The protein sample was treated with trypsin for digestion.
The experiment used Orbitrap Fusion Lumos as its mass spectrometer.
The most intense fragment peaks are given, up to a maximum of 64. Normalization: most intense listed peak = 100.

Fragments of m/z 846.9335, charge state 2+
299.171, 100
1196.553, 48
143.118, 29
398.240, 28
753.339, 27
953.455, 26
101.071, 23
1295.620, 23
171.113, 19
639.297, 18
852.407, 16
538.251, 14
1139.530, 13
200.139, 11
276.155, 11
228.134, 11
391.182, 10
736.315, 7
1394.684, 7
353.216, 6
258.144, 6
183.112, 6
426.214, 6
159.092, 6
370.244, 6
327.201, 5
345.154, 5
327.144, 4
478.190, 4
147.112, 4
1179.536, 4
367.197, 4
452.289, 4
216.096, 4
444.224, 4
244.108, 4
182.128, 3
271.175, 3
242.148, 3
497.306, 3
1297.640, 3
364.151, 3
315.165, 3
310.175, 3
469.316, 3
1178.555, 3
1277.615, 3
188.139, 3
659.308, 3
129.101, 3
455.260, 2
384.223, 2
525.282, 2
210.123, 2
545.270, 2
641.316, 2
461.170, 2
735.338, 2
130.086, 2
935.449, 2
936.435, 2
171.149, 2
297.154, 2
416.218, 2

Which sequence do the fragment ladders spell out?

Given a precursor m/z of 846.9335 and a charge of 2+, the neutral mass equals 1691.852 Da.

In the y series, reading runs from the C-terminus and begins at water plus a proton (19.018):
y1 147.112: +128.094 = K
y2 276.155: +129.043 = E
y3 391.182: +115.027 = D
y4 538.251: +147.069 = F
y5 639.297: +101.046 = T
y6 753.339: +114.042 = N
y7 852.407: +99.068 = V
y8 953.455: +101.048 = T
y9 1139.530: +186.075 = W
y10 1196.553: +57.023 = G
y11 1295.620: +99.067 = V
y12 1394.684: +99.064 = V
Final y -> MH+: 298.18 = an open gap

b series, read from the N-terminus, starting from a proton (1.007):
b2 171.113: +170.106 = possibly A + V, or G + L/I
b3 299.171: +128.058 = Q
b4 398.240: +99.069 = V
b5 497.306: +99.066 = V

Sequence with mass gaps: [170.106]QVVGWTVNTFDEK.

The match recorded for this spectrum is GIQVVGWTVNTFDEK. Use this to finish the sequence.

170.106: GI, 170.106 by calculation
The whole peptide comes to 1691.852 Da, against 1691.852 measured.

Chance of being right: 0.99
What each peak is: 299.171 b3; 1196.553 y10; 143.118 a2; 398.240 b4; 753.339 y6; 953.455 y8; 101.071 Imm-Q; 1295.620 y11; 171.113 b2; 639.297 y5; 852.407 y7; 538.251 y4; 1139.530 y9; 200.139 internal QV-CO; 276.155 y2; 228.134 internal QV; 391.182 y3; 736.315 y6-NH3; 1394.684 y12; 258.144 y2-H2O; 159.092 Imm-W; 370.244 a4; 327.201 internal QVV; 345.154 internal GWT; 327.144 internal GWT-H2O; 478.190 internal NTFD; 147.112 y1; 1179.536 y10-NH3; 216.096 internal NT; 444.224 internal VGWT; 244.108 internal GW; 271.175 a3; 242.148 internal IQ; 497.306 b5; 364.151 internal TFD; 315.165 internal TVN; 469.316 a5; 1178.555 y10-H2O; 1277.615 y11-H2O; 129.101 y1-H2O; 384.223 internal QVVG; 130.086 y1-NH3; 935.449 y8-H2O; 936.435 y8-NH3; 297.154 internal TVN-H2O